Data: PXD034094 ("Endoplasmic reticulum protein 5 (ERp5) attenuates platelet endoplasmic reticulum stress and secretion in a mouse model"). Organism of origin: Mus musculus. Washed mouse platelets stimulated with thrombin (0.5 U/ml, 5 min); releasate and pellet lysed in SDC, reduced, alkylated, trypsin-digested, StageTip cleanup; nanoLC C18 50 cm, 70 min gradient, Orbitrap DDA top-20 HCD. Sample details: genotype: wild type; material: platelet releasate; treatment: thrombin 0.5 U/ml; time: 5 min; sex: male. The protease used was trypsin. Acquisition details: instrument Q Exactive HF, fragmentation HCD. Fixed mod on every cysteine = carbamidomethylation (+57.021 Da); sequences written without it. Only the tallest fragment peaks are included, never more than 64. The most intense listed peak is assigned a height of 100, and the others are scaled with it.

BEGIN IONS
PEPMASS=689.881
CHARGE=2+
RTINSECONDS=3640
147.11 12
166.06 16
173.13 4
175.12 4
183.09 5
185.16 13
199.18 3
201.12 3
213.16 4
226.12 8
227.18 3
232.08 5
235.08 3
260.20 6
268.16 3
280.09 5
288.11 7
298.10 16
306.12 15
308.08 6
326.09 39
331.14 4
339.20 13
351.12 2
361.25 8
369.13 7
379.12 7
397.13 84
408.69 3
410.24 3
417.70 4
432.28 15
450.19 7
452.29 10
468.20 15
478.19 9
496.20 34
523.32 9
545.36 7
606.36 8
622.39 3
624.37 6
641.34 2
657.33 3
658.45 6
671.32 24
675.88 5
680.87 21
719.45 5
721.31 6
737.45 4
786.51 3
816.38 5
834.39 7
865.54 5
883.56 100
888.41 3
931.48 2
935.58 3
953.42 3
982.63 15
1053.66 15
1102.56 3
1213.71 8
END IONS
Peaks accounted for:
- 147.11: y1 +K
- 260.20: y2 +L
- 361.25: y3 +T
- 432.28: y4 +A
- 545.36: y5 +I
- 658.45: y6 +L
- 786.51: y7 +Q
- 883.56: y8 +P
- 982.63: y9 +V
- 1053.66: y10 +A
- 1213.71: y11 +C
- 166.06: b1 +[Formyl]-H
- 326.09: b2 +C
- 397.13: b3 +A
- 496.20: b4 +V
- 721.31: b6 +PQ
- 834.39: b7 +L
- 417.70: b7(2+)
- 865.54: y8-H2O
- 308.08: b2-H2O
- 379.12: b3-H2O
- 478.19: b4-H2O
- 816.38: b7-H2O
- 408.69: b7-H2O(2+)
- 298.10: a2
- 369.13: a3
- 468.20: a4
- 680.87: parent-H2O(2+)
- 199.18: int. LI-CO
- 226.12: int. PQ
- 227.18: int. LI
- 232.08: int. CA
- 268.16: int. AVP
- 331.14: int. CAV
- 339.20: int. PQL
- 452.29: int. PQLI
- 523.32: int. PQLIA
- 624.37: int. PQLIAT
Possible peptides:
#1 [Formyl]-HCAVPQLIATLK (90%)
Modified residues: formylation on the N-terminus | Theoretical neutral mass: 1377.7439 Da | Cleavages seen: 11 of 11 | Protein match: Platelet factor 4 (Pf4, Q9Z126) | Protein positions: 70-81 | Taxon: Mus musculus